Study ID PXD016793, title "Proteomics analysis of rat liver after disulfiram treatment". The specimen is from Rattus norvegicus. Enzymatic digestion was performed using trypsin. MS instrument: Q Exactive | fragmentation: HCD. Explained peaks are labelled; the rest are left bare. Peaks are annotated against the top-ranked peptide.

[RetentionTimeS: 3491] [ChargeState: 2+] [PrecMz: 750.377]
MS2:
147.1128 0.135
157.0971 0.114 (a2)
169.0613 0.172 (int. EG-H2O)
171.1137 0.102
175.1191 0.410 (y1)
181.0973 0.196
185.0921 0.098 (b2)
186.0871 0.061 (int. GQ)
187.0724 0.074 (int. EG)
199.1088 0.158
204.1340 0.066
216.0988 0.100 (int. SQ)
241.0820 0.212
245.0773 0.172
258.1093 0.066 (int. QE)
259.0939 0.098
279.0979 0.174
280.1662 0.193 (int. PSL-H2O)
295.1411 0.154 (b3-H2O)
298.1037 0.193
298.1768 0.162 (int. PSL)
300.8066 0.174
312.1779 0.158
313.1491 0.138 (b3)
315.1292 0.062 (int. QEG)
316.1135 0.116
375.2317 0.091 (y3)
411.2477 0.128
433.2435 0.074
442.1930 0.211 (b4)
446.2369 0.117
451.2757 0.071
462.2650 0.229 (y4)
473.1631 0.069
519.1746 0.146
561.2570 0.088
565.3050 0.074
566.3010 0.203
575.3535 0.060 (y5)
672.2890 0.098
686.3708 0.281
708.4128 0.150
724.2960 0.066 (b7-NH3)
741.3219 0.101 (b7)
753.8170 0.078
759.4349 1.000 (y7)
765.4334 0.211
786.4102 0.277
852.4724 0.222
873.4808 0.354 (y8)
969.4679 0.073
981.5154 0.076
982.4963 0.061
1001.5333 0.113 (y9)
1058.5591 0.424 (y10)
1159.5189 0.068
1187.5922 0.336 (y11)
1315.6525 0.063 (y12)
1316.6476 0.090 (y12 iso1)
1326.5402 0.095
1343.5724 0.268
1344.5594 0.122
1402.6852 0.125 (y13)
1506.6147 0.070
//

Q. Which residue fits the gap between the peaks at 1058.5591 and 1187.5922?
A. The gap is 129.0331, which matches glutamate (E), residue mass 129.0426.

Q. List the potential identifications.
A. PSQEGQNPSLSSIR
Est. probability: 99%